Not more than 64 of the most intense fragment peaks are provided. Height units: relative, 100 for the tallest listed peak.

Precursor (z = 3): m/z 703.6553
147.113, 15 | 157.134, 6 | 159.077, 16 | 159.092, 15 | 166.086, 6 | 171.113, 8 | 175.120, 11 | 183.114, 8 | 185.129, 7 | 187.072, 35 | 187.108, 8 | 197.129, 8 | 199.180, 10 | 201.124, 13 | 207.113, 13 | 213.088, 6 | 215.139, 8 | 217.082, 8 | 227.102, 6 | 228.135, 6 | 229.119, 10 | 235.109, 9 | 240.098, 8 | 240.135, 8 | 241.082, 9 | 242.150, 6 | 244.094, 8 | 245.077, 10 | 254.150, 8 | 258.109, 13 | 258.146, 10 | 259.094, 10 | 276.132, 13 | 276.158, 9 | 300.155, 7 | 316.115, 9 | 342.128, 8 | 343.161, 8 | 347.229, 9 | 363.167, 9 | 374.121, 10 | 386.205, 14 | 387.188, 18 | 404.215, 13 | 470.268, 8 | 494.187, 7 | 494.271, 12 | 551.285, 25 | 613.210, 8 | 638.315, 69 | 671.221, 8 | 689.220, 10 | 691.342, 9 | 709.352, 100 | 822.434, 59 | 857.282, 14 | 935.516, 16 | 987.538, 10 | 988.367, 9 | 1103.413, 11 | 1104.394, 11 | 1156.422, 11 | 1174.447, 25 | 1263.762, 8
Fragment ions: 147.113 y1; 276.158 y2; 404.215 y3; 551.285 y4; 638.315 y5; 709.352 y6; 822.434 y7; 935.516 y8; 187.072 b2; 258.109 b3; 988.367 b9; 1103.413 b10; 1174.447 b11; 258.146 y2-H2O; 386.205 y3-H2O; 387.188 y3-NH3; 691.342 y6-H2O; 240.098 b3-H2O; 613.210 b6-H2O; 857.282 b8-H2O; 1156.422 b11-H2O; 159.077 a2; 157.134 int. AL-CO; 185.129 int. AL; 201.124 int. DL-CO; 207.113 int. SF-CO; 217.082 int. DE-CO; 229.119 int. DL; 235.109 int. SF; 241.082 int. EE-H2O; 245.077 int. DE; 259.094 int. EE; 300.155 int. LDA; 316.115 int. EAD; 363.167 int. SFQ; 374.121 int. DEE
Likeliest peptide: GEADEEEDLDALLASFQEK (very strong, 99%)
Modifications: none
Chemical formula: C89H137N21O38
Calculated mass: 2107.9433 Da
Precursor mass error: +0.3 ppm
Explained intensity: 73%
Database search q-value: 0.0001
Measured neutral mass: 2107.944 Da
Stretches of unproven order: G1-E2, D4-L9

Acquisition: The proteins were cleaved with trypsin. The fragmentation method was HCD.